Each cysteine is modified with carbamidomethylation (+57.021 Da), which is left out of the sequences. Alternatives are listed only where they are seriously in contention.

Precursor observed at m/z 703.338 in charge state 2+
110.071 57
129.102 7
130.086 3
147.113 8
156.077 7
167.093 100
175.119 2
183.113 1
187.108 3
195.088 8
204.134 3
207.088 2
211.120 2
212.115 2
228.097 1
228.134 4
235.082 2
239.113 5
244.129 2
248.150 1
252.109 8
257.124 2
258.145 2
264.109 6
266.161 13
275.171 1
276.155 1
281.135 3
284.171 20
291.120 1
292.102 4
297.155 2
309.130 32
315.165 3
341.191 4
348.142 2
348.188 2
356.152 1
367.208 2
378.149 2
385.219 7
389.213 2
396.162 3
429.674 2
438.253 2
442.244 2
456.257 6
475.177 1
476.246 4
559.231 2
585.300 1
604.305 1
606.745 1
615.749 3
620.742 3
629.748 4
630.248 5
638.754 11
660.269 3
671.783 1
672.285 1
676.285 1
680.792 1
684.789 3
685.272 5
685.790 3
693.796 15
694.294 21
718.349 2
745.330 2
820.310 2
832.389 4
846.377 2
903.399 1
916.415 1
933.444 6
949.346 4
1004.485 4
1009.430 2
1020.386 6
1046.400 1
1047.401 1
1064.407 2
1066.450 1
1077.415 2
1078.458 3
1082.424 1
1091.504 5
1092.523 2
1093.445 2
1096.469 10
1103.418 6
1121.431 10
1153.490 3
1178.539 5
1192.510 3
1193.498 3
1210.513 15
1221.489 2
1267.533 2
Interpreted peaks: 147.113: y1; 275.171: y2; 389.213: y3; 476.246: y4; 604.305: y5; 718.349: y6; 832.389: y7; 933.444: y8; 1004.485: y9; 1091.504: y10; 1178.539: y11; 228.134: b3; 315.165: b4; 129.102: y1-H2O; 130.086: y1-NH3; 258.145: y2-NH3; 916.415: y8-NH3; 297.155: b4-H2O
Candidate: AGVSSATNNQSNQK (confidence 90%)
Molecular formula: C54H92N20O24; Bond coverage: 11 of 13; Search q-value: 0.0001; Observed mass: 1404.661 Da

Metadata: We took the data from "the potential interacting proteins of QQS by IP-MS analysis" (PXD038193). Organism(s): Arabidopsis thaliana. Sample details: material: anthers; time: flower stage 12-15; genotype: QQS overexpression (35S:QQS-Flag); extract: anti-FLAG immunoprecipitation. For digestion, trypsin was used. Instrument used: LTQ. Fragmentation used: HCD.